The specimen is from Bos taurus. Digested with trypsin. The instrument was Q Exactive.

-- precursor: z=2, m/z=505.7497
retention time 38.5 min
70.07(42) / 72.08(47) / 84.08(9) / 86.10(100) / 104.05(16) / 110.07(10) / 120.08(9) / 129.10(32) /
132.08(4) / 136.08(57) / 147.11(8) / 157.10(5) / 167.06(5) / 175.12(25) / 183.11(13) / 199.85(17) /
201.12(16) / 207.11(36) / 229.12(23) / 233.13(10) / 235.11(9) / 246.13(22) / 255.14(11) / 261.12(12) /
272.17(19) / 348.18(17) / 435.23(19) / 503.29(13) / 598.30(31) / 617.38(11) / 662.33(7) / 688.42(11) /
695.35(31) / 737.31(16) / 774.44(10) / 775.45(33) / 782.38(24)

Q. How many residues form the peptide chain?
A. Peptide length = 8 residues.

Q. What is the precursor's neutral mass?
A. In daltons, 1009.485, from (m/z − 1.00728) × 2.

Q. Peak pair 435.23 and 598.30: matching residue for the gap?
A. The spacing comes out at 163.07. That corresponds to tyrosine (Y), residue mass 163.06.

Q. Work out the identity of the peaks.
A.
- 175.12: y1
- 272.17: y2
- 435.23: y3
- 598.30: y4
- 695.35: y5
- 348.18: y5(2+)
- 782.38: y6
- 229.12: b2
- 255.14: y2-NH3
- 201.12: a2
- 233.13: internal PY-CO
- 261.12: internal PY
- 70.07: imm. P
- 86.10: imm. L/I
- 136.08: imm. Y

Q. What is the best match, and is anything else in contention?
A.
1. LDSPYYPR: confident, 99%

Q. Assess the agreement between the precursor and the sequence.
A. The calculated value is m/z 505.7507, and the resulting error is -2.0 ppm.

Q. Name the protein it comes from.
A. Protein kinase C delta type (PRKCD, A0A3Q1MRR6), residues 573 to 580.

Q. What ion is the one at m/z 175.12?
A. m/z 175.12 is assigned as y1, that is, the last residue (R), charge 1+.

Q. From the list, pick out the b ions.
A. b2.